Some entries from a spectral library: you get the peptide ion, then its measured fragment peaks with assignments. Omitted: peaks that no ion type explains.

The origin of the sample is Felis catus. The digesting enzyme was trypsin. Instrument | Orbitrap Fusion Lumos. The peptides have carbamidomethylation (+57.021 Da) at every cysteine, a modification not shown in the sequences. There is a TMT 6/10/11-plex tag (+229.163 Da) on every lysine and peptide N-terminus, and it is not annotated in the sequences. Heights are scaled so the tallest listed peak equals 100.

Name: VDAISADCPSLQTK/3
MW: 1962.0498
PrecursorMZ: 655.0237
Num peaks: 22
133.043 29 immonium C(cam)
185.092 30 int PS
230.170 77 whole tag
376.275 94 y1
444.265 34 b2
451.779 23 y6++
477.323 82 y2
515.302 46 b3
588.354 21 y3-NH3
600.392 15 a4
605.382 77 y3
628.387 63 b4
697.411 23 b5-H2O
715.417 27 b5
718.465 28 y4
786.454 16 b6
805.497 27 y5
884.538 13 y6-H2O
901.481 100 b7
902.553 28 y6
1033.517 20 a8
1061.507 62 b8
Match confidence: confident

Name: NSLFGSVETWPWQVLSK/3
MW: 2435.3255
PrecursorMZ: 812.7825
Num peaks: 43
102.055 4 immonium E
120.081 6 immonium F
159.092 73 immonium W
229.118 4 int VE
230.170 24 whole tag
256.144 32 int WP-CO
284.139 40 int WP
315.145 10 int WQ
344.213 5 b1
376.276 41 y1
393.258 5 y5-H2O++
412.198 51 int PWQ
431.245 14 b2
463.308 81 y2
511.266 17 int PWQV
516.334 5 a3
535.317 4 y7-NH3++
544.329 35 b3
576.392 100 y3
675.460 63 y4
691.398 29 b4
748.419 21 b5
785.507 5 y5-H2O
786.494 18 y5-NH3
803.518 38 y5
807.453 11 a6
817.439 32 b6-H2O
835.450 58 b6
906.526 6 a7
916.510 9 b7-H2O
934.518 34 b7
989.596 20 y6
1035.567 4 a8
1063.561 50 b8
1068.643 3 y7-H2O
1086.649 72 y7
1136.613 6 a9
1146.597 56 b9-H2O
1164.608 51 b9
1272.723 4 y8
1322.693 14 a10
1332.679 11 b10-H2O
1350.685 14 b10
Match confidence: confident

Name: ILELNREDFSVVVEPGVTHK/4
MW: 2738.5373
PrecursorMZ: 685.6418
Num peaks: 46
102.055 2 immonium E
110.071 6 immonium H
155.081 10 int PG
229.117 2 int VE
230.170 16 whole tag
239.114 2 int TH
254.150 8 int PGV
257.171 20 y2++
307.694 24 y3++
315.258 3 a1
343.254 6 b1
355.197 2 int PGVT
357.229 4 y4++
376.275 35 y1
376.733 2 y5-H2O++
385.740 7 y5++
425.260 4 y6-H2O++
434.266 42 y6++
456.338 2 b2
489.782 8 y7-H2O++
513.334 32 y2
585.381 6 b3
606.843 23 b8++
614.382 33 y3
680.377 7 b9++
681.138 4 p-H2O++++
698.460 2 b4
713.451 3 y4
714.888 11 b10-H2O++
723.893 43 b10++
764.422 15 b11-H2O++
770.472 10 y5
773.427 79 b11++
813.953 2 b12-H2O++
822.961 100 b12++
849.512 2 y6-H2O
850.497 2 y6-NH3
867.524 32 y6
872.495 38 b13++
937.016 64 b14++
978.550 3 y7-H2O
996.570 3 y7
1014.053 12 b16++
1446.774 3 b10
1545.839 4 b11
1644.906 2 b12
Match confidence: confident

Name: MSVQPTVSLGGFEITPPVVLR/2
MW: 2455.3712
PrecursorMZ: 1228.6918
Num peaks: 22
175.118 18 y1
230.169 47 whole tag
294.181 14 int PPV
333.215 27 a1
361.210 40 b1
393.248 11 int PPVV
420.247 13 a2
448.241 60 b2
519.315 43 a3
547.309 52 b3
647.372 33 a4
663.419 10 y6-NH3
675.368 100 b4
680.443 41 y6
873.468 21 b6
894.578 12 y8
972.533 20 b7
1172.646 10 b9
1284.724 14 y12
1285.729 21 y12 iso1
1484.850 10 y14
1782.021 12 y17
Match confidence: confident